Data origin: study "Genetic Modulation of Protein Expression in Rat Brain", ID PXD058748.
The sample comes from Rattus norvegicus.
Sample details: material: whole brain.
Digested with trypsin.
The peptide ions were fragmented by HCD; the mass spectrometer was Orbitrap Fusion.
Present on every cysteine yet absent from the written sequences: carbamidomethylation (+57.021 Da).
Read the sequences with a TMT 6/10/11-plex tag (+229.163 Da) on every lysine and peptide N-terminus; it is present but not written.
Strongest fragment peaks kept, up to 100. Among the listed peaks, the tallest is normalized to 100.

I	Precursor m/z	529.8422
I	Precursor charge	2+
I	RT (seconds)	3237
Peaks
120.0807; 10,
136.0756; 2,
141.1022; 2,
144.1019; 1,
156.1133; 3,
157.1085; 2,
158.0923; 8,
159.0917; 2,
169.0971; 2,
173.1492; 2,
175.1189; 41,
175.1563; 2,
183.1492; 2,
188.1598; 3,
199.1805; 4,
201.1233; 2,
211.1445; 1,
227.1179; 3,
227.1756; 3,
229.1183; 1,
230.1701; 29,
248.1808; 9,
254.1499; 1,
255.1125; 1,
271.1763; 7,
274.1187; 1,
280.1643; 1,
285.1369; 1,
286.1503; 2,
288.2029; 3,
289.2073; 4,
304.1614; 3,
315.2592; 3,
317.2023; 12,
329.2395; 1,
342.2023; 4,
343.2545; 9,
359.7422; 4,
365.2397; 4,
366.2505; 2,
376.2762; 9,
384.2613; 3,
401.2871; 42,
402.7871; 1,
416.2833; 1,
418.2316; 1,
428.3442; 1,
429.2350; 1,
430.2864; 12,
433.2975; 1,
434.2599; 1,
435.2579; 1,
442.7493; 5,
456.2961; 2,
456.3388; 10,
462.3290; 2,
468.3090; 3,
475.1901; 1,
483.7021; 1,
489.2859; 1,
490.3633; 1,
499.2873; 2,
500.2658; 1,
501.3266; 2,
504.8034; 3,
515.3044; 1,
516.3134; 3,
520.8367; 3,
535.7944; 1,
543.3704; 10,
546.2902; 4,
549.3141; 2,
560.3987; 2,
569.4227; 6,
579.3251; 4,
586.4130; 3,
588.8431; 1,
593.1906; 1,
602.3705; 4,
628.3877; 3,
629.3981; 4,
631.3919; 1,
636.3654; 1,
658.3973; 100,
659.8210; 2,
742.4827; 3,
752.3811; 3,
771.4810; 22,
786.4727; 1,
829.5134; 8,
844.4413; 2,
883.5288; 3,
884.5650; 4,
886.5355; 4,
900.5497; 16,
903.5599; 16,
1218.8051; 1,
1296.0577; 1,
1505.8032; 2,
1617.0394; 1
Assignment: SLLDLIR, 0.50; SILDLLR, 0.50
Leucine and isoleucine cannot be told apart here.
Neutral mass: 1057.670 Da
Fragment assignments for the leading candidate: 658.40: b4; 401.29: y3; 175.12: y1; 230.17: tag ion; 771.48: b5; 430.29: b2; 317.20: b1; 543.37: b3; 158.09: y1-NH3; 271.18: y2-NH3; 342.20: LLD internal; 884.57: b6; 199.18: LL-CO internal; 629.40: y5; 289.21: a1; 742.48: y6; 520.84: precursor-H2O++; 288.20: y2; 516.31: y4; 227.18: LL internal; 384.26: y3-NH3; 499.29: y4-NH3; 201.12: LD-CO internal; 157.11: y1-H2O; 229.12: LD internal